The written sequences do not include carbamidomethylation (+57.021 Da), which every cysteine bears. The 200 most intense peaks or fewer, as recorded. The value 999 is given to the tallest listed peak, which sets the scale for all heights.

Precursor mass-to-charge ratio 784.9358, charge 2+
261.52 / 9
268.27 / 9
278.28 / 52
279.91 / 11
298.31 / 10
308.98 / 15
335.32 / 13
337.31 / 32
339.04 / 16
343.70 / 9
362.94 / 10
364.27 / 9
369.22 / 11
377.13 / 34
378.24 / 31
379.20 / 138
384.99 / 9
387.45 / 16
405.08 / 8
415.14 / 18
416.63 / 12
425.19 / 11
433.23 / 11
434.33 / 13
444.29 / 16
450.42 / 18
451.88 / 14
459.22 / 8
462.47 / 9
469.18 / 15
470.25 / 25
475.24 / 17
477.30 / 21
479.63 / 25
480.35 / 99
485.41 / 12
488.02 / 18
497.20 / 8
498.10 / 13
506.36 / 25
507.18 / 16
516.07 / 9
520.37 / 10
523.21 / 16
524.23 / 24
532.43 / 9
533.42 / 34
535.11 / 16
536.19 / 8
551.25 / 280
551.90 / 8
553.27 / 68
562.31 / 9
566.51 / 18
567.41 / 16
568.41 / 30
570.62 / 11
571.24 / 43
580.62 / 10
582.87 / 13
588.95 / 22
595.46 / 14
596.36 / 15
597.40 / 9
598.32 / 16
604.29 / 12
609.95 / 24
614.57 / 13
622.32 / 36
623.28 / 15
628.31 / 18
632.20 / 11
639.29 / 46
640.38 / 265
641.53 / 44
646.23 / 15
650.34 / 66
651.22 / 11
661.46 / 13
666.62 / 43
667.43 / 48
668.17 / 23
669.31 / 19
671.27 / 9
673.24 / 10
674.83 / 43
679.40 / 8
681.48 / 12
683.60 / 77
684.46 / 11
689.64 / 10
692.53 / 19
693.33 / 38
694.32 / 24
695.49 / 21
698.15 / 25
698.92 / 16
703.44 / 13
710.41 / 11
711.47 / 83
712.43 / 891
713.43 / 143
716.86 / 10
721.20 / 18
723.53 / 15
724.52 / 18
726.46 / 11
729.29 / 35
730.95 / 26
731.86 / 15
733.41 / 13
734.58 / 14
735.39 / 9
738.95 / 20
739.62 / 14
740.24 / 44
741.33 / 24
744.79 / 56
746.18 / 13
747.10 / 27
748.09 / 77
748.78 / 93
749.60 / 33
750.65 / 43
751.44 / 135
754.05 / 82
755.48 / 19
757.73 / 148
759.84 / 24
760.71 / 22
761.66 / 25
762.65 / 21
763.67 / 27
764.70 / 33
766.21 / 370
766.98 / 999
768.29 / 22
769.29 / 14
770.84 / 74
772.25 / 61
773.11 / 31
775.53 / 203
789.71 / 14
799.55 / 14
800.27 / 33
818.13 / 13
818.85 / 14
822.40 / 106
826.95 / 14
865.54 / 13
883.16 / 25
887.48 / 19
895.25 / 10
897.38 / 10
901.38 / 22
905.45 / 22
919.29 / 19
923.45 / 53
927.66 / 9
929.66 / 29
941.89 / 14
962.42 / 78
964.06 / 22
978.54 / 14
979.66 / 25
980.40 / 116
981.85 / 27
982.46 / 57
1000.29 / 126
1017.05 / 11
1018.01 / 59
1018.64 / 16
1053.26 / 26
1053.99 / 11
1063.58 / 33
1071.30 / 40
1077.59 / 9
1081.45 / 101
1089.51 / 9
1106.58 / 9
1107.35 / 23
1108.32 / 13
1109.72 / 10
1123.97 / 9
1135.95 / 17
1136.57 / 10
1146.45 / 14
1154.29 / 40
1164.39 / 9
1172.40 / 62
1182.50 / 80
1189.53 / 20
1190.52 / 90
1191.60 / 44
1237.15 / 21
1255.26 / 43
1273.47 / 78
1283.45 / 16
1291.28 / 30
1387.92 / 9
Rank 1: IATTTTGTATVATTPR(+6) (secure)
Theoretical neutral mass: 1567.8513 Da | Bond coverage: 11 of 15 | Protein: Nuclear mitotic apparatus protein 1 (Numa1, E9Q7G0) | Position in protein: 2072-2087 | Species: Mus musculus | Stretches of unproven order: I1-T4, P15-R16
Peak assignments: 278.28 = y(2), 379.20 = y(3), 480.35 = y(4), 551.25 = y(5), 650.34 = y(6), 751.44 = y(7), 822.40 = y(8), 923.45 = y(9), 980.40 = y(10), 1081.45 = y(11), 1182.50 = y(12), 1190.52 = b(13), 905.45 = y(9)-H2O, 962.42 = y(10)-H2O, 1063.58 = y(11)-H2O, 470.25 = b(5)-H2O, 571.24 = b(6)-H2O, 729.29 = b(8)-H2O, 800.27 = b(9)-H2O, 901.38 = b(10)-H2O, 1000.29 = b(11)-H2O, 775.53 = precursor-H2O^2, 651.22 = y(6) isotope, 1191.60 = b(13) isotope

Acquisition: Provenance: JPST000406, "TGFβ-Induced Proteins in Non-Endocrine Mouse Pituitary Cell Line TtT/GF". Biological source: Mus musculus. The digest was prepared with trypsin. Which instrument? LTQ Orbitrap. Fragment m/z values are accurate only to about 0.5.